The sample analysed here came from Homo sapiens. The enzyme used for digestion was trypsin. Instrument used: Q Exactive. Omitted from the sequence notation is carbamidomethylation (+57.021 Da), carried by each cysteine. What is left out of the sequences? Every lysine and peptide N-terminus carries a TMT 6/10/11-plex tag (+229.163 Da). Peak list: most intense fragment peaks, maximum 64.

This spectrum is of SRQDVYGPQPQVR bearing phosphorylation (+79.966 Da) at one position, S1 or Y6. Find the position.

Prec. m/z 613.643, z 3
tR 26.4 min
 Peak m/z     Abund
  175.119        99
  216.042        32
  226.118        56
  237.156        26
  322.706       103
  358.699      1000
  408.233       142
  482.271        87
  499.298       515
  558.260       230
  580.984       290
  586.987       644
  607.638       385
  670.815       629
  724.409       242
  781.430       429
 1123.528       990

The evidence from b4++ at 358.699, b5++ at 408.233 and y9 at 1123.528 fits Y6 and not S1. Result: site Y6, SRQDVY[Phospho]GPQPQVR.

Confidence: firm
Peak identities:
175.119  y1
216.042  imm(Y(ph))
226.118  internal PQ
237.156  b2++
358.699  b4++
408.233  b5++
482.271  y4-NH3
499.298  y4
558.260  b7++
580.984  precursor-H3PO4+++
607.638  precursor-H2O+++
670.815  b9++
724.409  y6
781.430  y7
1123.528  y9